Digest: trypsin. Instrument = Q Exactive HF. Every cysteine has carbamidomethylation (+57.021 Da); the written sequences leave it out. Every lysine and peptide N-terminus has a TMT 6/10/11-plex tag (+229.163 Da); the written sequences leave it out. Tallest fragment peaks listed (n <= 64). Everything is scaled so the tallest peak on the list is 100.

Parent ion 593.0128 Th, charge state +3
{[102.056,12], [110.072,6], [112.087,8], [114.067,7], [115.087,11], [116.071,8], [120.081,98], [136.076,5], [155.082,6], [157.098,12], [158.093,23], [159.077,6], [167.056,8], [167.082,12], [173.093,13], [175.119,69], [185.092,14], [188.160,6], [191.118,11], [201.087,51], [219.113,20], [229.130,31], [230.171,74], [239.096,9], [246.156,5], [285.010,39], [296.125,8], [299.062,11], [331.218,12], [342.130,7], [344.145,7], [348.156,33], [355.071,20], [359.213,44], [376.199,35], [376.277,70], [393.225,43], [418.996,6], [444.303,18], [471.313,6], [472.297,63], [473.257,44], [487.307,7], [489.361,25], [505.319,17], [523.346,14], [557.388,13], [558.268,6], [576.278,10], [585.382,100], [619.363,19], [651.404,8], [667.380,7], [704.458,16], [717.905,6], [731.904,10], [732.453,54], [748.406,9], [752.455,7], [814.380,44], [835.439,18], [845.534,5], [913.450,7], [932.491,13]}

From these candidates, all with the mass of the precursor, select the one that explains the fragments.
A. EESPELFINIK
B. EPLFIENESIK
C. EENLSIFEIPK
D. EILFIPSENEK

D.

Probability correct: 99%
Marked peaks: y1 = 376.277; y2 = 505.319; y3 = 619.363; y4 = 748.406; y5 = 835.439; y6 = 932.491; b1 = 359.213; b2 = 472.297; b3 = 585.382; b4 = 732.453; b5 = 845.534; y2-18 = 487.307; a1 = 331.218; a2 = 444.303; a3 = 557.388; a4 = 704.458; immonium E = 102.056; immonium F = 120.081; intact tag = 230.171
Likely co-fragmented peptide: GADPEDVITGAFK (3+, m/z 593.33): b3 = 473.257; y2 = 523.346; y4 = 651.404; y5 = 752.455; b6 = 814.380; b7 = 913.450